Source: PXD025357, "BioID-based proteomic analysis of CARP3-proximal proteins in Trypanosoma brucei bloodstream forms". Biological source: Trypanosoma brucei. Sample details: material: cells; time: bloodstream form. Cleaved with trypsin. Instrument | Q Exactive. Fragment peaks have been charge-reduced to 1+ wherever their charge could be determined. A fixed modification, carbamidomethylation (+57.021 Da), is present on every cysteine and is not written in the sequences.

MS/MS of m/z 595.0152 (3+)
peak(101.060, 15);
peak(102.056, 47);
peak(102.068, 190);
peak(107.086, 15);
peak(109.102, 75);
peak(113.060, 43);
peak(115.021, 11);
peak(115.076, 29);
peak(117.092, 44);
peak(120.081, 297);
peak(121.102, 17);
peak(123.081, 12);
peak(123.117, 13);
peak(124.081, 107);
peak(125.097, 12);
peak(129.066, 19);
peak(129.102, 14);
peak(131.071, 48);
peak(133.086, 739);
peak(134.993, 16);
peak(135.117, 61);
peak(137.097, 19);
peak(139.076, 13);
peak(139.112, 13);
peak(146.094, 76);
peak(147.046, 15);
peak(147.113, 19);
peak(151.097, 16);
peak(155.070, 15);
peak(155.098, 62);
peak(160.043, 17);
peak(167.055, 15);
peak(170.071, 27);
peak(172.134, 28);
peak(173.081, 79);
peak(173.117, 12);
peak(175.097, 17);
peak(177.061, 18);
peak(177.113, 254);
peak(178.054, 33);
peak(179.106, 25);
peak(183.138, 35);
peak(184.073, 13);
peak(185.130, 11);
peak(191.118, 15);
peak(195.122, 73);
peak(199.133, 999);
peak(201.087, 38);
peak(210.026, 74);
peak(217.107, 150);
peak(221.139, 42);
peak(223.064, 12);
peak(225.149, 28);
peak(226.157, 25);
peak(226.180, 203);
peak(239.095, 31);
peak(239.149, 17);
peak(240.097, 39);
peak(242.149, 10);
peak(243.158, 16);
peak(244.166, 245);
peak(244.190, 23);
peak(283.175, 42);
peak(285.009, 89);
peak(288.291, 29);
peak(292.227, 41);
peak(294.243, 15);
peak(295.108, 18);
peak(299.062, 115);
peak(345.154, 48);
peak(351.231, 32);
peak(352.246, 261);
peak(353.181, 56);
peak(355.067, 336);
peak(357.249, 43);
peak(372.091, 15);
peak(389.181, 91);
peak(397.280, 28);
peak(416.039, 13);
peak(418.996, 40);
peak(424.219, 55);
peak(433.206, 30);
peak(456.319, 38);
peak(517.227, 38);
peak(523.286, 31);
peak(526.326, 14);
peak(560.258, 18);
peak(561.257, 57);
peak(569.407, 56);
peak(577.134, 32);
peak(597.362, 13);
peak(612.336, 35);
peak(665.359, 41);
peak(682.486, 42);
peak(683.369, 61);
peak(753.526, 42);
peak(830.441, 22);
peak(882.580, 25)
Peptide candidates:
- EQLAVAAFAEALLVIPK (confidence 99%)
Modified residues: none
Formula: C84H139N19O23
Calculated mass: 1782.0291 Da
Precursor mass error: -3.0 ppm
Backbone bonds with an ion: 10 of 16
Protein's organism: Trypanosoma brucei
Fragment assignments: 102.056 (a1) | 120.081 (immonium F) | 129.102 (y1-H2O) | 147.113 (y1) | 226.157 (y2-H2O) | 240.097 (b2-H2O) | 244.166 (y2) | 353.181 (b3-H2O) | 357.249 (y3) | 424.219 (b4-H2O) | 456.319 (y4) | 523.286 (b5-H2O) | 569.407 (y5) | 612.336 (b6) | 665.359 (b7-H2O) | 682.486 (y6) | 683.369 (b7) | 753.526 (y7) | 830.441 (b8)